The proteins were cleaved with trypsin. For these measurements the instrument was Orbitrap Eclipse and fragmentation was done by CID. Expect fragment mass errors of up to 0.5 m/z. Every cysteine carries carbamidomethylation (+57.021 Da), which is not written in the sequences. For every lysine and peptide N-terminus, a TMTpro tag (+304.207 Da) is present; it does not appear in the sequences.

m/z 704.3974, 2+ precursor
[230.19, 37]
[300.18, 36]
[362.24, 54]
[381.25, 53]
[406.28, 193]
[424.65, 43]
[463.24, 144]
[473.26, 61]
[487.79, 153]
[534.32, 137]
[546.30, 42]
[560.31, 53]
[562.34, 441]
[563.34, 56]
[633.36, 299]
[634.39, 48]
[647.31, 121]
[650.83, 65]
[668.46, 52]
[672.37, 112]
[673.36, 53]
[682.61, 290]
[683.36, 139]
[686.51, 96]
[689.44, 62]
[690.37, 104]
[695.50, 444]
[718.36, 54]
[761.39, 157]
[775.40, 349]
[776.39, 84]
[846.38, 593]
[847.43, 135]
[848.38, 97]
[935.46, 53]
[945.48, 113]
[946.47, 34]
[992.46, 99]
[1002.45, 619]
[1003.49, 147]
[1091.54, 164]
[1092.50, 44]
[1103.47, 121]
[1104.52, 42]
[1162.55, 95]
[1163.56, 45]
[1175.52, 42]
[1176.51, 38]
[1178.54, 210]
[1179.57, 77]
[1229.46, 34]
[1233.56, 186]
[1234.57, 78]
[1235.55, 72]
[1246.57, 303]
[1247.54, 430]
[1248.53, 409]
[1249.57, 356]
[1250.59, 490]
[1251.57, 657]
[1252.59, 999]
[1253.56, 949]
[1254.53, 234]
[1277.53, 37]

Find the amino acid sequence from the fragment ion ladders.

Taking the precursor at m/z 704.3974 with its charge of 2+, we get a neutral mass of 1406.780 Da.

The y ladder begins at 19.018 (water plus a proton) and is read from the C-terminus:
y(n) 473.26: +454.24 = a gap, not read here
y(n) 560.31: +87.05 = S
y(n) 647.31: +87.00 = S
y(n) 718.36: +71.05 = A
y(n) 775.40: +57.04 = G
y(n) 846.38: +70.98 = A
y(n) 945.48: +99.10 = V
y(n) 1002.45: +56.97 = G
Intact peptide (MH+) less the final y ion: 405.34 = T with the terminal +304.21

b series from the N-terminal end, starting value H+ (1.007):
b1 406.28: +405.27 = T with the terminal +304.21
b2 463.24: +56.96 = G
b3 562.34: +99.10 = V
b4 633.36: +71.02 = A
b5 690.37: +57.01 = G
b6 761.39: +71.02 = A
b8 935.46: +174.07 = a gap consistent with S + S
b9 992.46: +57.00 = G
b10 1091.54: +99.08 = V
b11 1162.55: +71.01 = A
b12 1233.56: +71.01 = A
Difference between MH+ less water and the last b ion: 156.22 = R

Record: peptide TGVAGASSGVAAR, matched; mass 1406.780 Da, calculated.

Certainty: very high
Ions assigned: y3-NH3 (300.18) | b1 (406.28) | b2 (463.24) | y5 (473.26) | a3 (534.32) | y6 (560.31) | b3 (562.34) | b3 13C (563.34) | b4 (633.36) | b4 13C (634.39) | y7 (647.31) | b5-H2O (672.37) | b5 (690.37) | p-H2O²⁺ (695.50) | y8 (718.36) | b6 (761.39) | y9 (775.40) | y9 13C (776.39) | y10 (846.38) | y10 13C (847.43) | b8 (935.46) | y11 (945.48) | y11 13C (946.47) | b9 (992.46) | y12 (1002.45) | y12 13C (1003.49) | b10 (1091.54) | b10 13C (1092.50) | b11 (1162.55) | b11 13C (1163.56) | b12 (1233.56) | b12 13C (1234.57)